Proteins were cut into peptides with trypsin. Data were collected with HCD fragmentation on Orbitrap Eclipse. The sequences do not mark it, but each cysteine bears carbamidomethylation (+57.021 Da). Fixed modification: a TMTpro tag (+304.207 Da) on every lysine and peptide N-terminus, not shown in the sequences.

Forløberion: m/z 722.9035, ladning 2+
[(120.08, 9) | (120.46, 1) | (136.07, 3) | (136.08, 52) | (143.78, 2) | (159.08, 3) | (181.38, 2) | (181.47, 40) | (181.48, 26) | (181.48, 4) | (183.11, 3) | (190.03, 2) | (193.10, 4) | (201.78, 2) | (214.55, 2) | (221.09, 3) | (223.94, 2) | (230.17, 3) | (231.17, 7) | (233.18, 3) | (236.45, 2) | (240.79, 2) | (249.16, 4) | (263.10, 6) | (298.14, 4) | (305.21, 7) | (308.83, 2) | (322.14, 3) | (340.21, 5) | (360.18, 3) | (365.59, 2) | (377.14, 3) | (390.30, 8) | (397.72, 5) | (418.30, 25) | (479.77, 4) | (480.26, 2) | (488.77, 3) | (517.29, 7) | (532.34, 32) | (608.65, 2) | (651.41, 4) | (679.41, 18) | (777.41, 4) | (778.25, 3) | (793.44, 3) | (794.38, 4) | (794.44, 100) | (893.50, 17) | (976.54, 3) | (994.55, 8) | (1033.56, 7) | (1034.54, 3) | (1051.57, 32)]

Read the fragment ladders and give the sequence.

A neutral mass of 1443.792 Da follows from the precursor at m/z 722.9035 with charge 2+.

With a proton (1.007) as the starting point, the b ladder from the N-terminus reads:
b1 418.30: +417.29 = L/I with the terminal +304.21
b2 532.34: +114.04 = N
b3 679.41: +147.07 = F
b4 794.44: +115.03 = D
b5 893.50: +99.06 = V
b6 994.55: +101.05 = T
b7 1051.57: +57.02 = G
How far from the last b ion to MH+ minus water? 375.22 = a gap (residues unknown)

These singly charged ions give only part of the sequence: LNFDVTG{375.22}. Mass does not tell L from I, so L stands for either.

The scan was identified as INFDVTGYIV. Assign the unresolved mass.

The gap of 375.22 is YIV, calculated 375.216.
Its calculated mass is 1443.793 Da, and the precursor gives 1443.792.

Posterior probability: 0.99
Peak identities: imm(F) at 120.08, imm(Y) at 136.08, internal TG at 159.08, internal GY-28 at 193.10, internal GY at 221.09, y2 at 231.17, internal FD at 263.10, intact tag at 305.21, internal TGY at 322.14, internal NFD at 377.14, a1 at 390.30, b1 at 418.30, b2 at 532.34, a3 at 651.41, b3 at 679.41, b4-17 at 777.41, b4 at 794.44, b5 at 893.50, b6-18 at 976.54, b6 at 994.55, b7-18 at 1033.56, b7-17 at 1034.54, b7 at 1051.57